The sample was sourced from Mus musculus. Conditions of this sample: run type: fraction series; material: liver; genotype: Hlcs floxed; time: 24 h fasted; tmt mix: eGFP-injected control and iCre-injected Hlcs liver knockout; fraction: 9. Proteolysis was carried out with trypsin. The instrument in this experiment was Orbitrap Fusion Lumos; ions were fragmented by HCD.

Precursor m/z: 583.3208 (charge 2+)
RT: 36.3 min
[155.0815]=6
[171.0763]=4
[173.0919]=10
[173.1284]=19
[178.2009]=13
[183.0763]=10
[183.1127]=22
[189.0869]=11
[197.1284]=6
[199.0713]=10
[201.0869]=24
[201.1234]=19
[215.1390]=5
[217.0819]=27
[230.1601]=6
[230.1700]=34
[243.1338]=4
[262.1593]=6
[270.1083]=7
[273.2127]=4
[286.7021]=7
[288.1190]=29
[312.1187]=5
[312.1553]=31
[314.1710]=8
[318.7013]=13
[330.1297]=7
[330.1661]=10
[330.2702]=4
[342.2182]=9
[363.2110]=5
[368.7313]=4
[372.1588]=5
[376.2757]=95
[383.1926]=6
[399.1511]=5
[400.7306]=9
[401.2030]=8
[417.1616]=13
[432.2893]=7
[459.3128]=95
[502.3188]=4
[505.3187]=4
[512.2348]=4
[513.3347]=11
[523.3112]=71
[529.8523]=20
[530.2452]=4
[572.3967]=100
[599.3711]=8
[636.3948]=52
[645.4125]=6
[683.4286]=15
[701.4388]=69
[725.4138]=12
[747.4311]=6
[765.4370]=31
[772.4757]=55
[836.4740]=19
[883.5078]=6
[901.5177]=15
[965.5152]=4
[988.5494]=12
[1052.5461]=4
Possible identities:
* LSEAELM[Oxidation]K[TMT6plex] (confident)
PTMs: oxidation on M7 and a TMT 6/10/11-plex tag on K8
Monoisotopic mass: 1164.6263 Da
Mass error: +0.6 ppm
Explained intensity: 74%
Bonds covered: 7 of 7
Source protein: Optineurin (Optn, Q8K3K8)
Stretches of unproven order: none
Fragment annotation: 173.1284: a_2 | 183.1127: b_2-H2O | 201.1234: b_2 | 230.1700: whole tag | 270.1083: internal-SEA-H2O | 288.1190: internal-SEA | 312.1187: internal-EAE-H2O | 312.1553: b_3-H2O | 314.1710: internal-AEL | 330.1297: internal-EAE | 330.1661: b_3 | 376.2757: y_1 | 383.1926: b_4-H2O | 401.2030: b_4 | 417.1616: internal-SEAE | 459.3128: y_2-CH4SO | 512.2348: b_5-H2O | 523.3112: y_2 | 530.2452: b_5 | 572.3967: y_3-CH4SO | 636.3948: y_3 | 701.4388: y_4-CH4SO | 747.4311: y_4-H2O | 765.4370: y_4 | 772.4757: y_5-CH4SO | 836.4740: y_5 | 901.5177: y_6-CH4SO | 965.5152: y_6 | 988.5494: y_7-CH4SO | 1052.5461: y_7